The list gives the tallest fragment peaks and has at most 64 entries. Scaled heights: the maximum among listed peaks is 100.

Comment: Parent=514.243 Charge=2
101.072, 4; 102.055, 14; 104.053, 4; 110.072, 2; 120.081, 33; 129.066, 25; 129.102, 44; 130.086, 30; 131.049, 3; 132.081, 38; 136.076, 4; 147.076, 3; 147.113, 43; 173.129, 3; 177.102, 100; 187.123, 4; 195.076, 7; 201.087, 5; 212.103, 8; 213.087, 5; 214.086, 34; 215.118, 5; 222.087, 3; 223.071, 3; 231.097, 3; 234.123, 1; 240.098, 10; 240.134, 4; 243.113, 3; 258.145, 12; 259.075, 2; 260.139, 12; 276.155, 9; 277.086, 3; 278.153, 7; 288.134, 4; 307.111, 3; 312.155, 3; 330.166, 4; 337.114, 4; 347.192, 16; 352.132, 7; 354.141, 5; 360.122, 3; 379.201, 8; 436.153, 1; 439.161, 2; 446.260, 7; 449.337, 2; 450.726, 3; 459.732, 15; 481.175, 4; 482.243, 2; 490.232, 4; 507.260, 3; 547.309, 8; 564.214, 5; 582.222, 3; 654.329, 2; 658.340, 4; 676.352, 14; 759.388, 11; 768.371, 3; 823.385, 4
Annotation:
y1: 147.113
y2: 276.155
y3: 347.192
y4: 446.260
y5: 547.309
y6: 676.352
y7: 823.385
b2: 352.132
b3: 481.175
b4: 582.222
y1-H2O: 129.102
y1-NH3: 130.086
y2-H2O: 258.145
y3-NH3: 330.166
y4-NH3++: 215.118
y6-H2O: 658.340
y7-CH4SO: 759.388
b2-CH4SO: 288.134
b4-H2O: 564.214
a1: 177.102
precursor-CH4SO++: 482.243
int(AE): 201.087
int(ET-H2O): 213.087
int(ET): 231.097
int(M[Oxidation]E-H2O): 259.075
int(M[Oxidation]E): 277.086
E immonium: 102.055
M immonium: 104.053
F immonium: 120.081
Sequence: [Carbamidomethyl]-FM[Oxidation]ETVAEK
Probability correct: 90%
PTMs: carbamidomethylation on the N-terminus and oxidation on M2
Formula: C44H70N10O16S
Bonds covered: 7 of 7
Protein: Clusterin (CLU, Q29482)
Position in protein: 430-437
Protein's organism: Equus caballus
Precursor neutral mass: 1026.471 Da

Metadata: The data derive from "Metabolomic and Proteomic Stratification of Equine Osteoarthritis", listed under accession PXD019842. Organism(s): Equus caballus. Recorded for this sample: material: synovial fluid; extract: ProteoMiner depleted. The proteins had been digested by trypsin. Which instrument? Q Exactive.